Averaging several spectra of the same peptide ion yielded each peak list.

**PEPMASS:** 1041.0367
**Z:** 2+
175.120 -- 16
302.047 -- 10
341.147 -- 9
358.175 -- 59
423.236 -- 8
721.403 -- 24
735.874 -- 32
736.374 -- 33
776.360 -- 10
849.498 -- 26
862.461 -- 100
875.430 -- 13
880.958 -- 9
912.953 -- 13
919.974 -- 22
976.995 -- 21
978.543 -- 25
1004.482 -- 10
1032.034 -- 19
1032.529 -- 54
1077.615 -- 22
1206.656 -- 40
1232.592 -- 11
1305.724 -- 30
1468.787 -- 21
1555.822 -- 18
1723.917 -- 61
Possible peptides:
* KNDPASYVEVEKGQLTFR | 0.99
Elemental formula: C92H145N25O30 | Share of listed intensity explained: 86% | Bonds covered: 13 of 17 | Protein match: 2',3'-cyclic-nucleotide 2'-phosphodiesterase/3'-nucleotidase (cpdB, P08331) | Position in protein: 415-432 | Taxon: Escherichia coli
Identified fragments:
- y1, 175.120
- y3, 423.236
- y6, 721.403
- y7, 849.498
- y8, 978.543
- y9, 1077.615
- y10, 1206.656
- y11, 1305.724
- y12, 1468.787
- y13, 1555.822
- y15, 1723.917
- y15 2+, 862.461
- y16 2+, 919.974
- y17 2+, 976.995
- b3, 358.175
- b7, 776.360
- b8, 875.430
- b9, 1004.482
- b11, 1232.592
- b3-NH3, 341.147
- prec-H2O 2+, 1032.034
- prec-NH3 2+, 1032.529

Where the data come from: Sampled organism(s): Escherichia coli. Method used for fragmentation: HCD.